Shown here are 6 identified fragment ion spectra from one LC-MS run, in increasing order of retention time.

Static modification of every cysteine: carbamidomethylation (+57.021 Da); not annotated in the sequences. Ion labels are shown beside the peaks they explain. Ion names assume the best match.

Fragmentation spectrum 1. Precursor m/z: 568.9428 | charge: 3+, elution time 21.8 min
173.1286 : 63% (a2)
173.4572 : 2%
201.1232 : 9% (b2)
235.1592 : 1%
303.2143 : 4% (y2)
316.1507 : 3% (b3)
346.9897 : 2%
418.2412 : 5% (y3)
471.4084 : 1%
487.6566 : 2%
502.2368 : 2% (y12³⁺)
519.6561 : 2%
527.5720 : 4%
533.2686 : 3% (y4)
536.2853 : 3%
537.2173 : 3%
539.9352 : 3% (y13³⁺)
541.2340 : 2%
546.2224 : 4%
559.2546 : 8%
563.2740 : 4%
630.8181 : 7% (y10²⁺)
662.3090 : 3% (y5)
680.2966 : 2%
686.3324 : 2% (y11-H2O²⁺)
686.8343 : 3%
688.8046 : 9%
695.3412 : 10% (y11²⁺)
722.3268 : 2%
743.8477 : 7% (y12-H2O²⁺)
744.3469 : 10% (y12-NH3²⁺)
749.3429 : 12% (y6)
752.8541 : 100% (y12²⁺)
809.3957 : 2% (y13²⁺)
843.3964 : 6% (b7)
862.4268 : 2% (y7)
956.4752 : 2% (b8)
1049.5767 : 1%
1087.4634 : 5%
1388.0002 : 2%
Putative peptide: SIDENRQLSEDDRK (0.99)
Monoisotopic mass: 1703.8075 Da; Organism: Dehalococcoides mccartyi; Residues whose order the peaks leave open: N5-Q7, R13-K14

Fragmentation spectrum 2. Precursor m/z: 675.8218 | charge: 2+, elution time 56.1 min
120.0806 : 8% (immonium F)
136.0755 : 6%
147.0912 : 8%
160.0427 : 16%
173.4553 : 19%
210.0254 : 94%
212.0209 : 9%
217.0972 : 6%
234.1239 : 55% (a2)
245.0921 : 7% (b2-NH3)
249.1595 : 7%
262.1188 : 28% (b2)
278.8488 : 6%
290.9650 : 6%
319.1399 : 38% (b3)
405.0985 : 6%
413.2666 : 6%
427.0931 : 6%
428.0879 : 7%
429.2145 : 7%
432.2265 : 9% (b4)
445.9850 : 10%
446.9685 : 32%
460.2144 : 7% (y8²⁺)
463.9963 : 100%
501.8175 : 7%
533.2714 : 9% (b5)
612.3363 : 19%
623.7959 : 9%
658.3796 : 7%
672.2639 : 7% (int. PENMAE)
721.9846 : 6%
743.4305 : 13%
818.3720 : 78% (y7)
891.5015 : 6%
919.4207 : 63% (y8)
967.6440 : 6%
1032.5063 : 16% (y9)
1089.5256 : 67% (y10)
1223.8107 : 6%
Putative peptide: NFGLTPENMAEK (0.90)
Monoisotopic mass: 1349.6286 Da; Organism: Dehalococcoides mccartyi; Residues whose order the peaks leave open: N1-F2, P6-K12

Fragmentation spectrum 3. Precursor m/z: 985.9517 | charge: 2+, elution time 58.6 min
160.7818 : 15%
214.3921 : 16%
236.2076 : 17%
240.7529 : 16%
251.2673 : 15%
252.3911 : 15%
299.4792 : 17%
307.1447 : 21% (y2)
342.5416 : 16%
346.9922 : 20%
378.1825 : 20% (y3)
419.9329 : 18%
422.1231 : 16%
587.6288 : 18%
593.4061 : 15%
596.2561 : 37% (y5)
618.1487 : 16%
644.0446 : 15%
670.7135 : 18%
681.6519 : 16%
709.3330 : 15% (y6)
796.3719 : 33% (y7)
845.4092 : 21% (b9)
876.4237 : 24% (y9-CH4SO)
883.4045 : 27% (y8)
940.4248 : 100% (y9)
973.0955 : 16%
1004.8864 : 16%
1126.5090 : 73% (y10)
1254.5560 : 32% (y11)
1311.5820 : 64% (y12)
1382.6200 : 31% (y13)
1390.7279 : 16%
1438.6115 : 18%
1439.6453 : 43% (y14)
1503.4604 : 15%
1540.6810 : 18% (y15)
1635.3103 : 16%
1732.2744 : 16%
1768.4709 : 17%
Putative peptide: ISTETGAGQWGSSLAM[Oxidation]ACK (0.99)
Monoisotopic mass: 1969.8874 Da; Organism: Dehalococcoides mccartyi; Residues whose order the peaks leave open: I1-E4, A15-M16, C18-K19

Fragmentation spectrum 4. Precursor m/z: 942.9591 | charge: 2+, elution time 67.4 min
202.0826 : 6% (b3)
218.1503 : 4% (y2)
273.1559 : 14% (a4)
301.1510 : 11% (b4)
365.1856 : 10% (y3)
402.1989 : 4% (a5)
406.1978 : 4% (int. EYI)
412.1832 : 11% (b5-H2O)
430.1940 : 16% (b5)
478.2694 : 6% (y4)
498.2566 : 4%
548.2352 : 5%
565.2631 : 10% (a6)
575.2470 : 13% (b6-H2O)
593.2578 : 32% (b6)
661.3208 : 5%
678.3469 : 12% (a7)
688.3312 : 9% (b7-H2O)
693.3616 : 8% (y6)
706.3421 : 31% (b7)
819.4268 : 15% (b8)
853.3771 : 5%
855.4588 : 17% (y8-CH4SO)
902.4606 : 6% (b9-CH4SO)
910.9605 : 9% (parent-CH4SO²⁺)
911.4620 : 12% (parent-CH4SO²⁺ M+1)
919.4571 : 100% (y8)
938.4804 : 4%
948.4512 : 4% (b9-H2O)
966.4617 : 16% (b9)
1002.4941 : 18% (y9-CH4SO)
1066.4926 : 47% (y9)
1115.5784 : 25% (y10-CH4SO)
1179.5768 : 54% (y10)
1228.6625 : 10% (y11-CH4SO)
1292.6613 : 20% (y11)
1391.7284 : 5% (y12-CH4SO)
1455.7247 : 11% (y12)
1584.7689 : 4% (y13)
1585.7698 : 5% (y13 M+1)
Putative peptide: SGGVEYIIM[Oxidation]PESQIM[Oxidation]AK (0.99)
Monoisotopic mass: 1883.9009 Da; Organism: Dehalococcoides mccartyi; Residues whose order the peaks leave open: S1-G3, P10-E11, S12-Q13, A16-K17

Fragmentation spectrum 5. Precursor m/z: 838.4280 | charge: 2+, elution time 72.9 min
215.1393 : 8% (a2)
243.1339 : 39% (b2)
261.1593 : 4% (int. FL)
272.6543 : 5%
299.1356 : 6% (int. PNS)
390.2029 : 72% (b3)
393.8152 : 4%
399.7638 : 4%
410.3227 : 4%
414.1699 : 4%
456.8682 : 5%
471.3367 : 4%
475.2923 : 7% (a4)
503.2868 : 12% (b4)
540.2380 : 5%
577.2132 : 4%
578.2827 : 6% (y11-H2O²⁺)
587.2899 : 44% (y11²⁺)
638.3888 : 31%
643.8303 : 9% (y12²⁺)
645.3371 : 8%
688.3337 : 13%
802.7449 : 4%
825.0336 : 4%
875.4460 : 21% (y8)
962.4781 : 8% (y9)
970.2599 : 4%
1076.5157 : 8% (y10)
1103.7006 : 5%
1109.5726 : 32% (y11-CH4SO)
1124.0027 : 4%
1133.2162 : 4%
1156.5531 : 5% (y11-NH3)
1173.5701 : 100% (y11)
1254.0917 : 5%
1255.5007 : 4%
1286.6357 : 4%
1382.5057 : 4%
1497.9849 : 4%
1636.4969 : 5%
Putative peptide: LEFLPNSPTLM[Oxidation]NAGR (0.90)
Monoisotopic mass: 1674.8399 Da; Organism: Dehalococcoides mccartyi; Residues whose order the peaks leave open: L1-E2, P8-R15

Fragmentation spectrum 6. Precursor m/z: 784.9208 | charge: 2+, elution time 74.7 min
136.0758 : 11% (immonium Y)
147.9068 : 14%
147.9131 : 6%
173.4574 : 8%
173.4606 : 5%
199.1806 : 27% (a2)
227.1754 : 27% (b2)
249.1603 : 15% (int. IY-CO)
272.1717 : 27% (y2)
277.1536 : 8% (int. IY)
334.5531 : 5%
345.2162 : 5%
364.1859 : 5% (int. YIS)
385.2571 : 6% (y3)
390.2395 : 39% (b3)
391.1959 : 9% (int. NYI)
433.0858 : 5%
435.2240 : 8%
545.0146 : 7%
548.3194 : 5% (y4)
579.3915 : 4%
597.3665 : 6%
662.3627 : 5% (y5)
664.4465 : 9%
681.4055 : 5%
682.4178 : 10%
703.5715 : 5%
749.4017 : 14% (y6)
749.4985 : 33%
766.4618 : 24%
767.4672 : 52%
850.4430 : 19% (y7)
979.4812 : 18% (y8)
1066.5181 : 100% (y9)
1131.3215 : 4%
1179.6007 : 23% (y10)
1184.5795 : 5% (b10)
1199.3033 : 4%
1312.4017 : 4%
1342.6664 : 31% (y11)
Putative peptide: LIYISETSNYIPR (0.99)
Monoisotopic mass: 1567.8246 Da; Organism: Dehalococcoides mccartyi; Residues whose order the peaks leave open: P12-R13

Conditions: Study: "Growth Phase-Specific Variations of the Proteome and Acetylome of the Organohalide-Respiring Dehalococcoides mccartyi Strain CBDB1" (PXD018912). The analysed material came from Dehalococcoides mccartyi CBDB1. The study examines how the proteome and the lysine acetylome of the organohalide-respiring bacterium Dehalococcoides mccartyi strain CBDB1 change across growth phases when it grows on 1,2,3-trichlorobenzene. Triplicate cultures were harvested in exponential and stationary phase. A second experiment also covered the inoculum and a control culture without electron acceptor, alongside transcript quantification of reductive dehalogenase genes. Recorded for this sample: strain: CBDB1; material: cells; medium: carbonate-buffered synthetic medium with acetate, hydrogen and 1,2,3-trichlorobenzene. Peptides were produced with trypsin as the protease.